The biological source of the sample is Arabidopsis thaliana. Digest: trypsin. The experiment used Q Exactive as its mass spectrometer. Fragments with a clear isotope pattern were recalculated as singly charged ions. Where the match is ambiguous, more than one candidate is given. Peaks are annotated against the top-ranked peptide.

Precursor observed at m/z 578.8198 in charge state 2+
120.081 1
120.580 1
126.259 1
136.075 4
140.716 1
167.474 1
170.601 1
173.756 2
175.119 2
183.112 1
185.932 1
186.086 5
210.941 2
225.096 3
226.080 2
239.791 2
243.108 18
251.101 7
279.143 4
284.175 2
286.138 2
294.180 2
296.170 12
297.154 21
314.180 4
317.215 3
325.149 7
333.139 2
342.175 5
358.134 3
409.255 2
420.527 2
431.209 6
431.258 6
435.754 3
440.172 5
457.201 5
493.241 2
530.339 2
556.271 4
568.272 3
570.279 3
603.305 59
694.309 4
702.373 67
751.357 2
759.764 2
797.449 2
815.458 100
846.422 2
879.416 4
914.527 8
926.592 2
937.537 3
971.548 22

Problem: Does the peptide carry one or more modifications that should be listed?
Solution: No, nothing to report.

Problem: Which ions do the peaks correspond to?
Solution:
- 186.086: b2+
- 225.096: b3-H2O+
- 226.080: b3-NH3+
- 243.108: b3+
- 314.180: a4+
- 317.215: y3+
- 325.149: b4-NH3+
- 342.175: b4+
- 358.134: int GDNA
- 431.258: y4+
- 603.305: y6+
- 702.373: y7+
- 797.449: y8-H2O+
- 815.458: y8+
- 914.527: y9+
- 971.548: y10+

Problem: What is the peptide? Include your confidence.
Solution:
1. ANGVIVGDNAVK (99%)

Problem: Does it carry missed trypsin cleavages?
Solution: No.

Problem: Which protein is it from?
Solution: NDR1/HIN1-like protein 1 (NHL1, Q9SRN0), residues 187 to 198.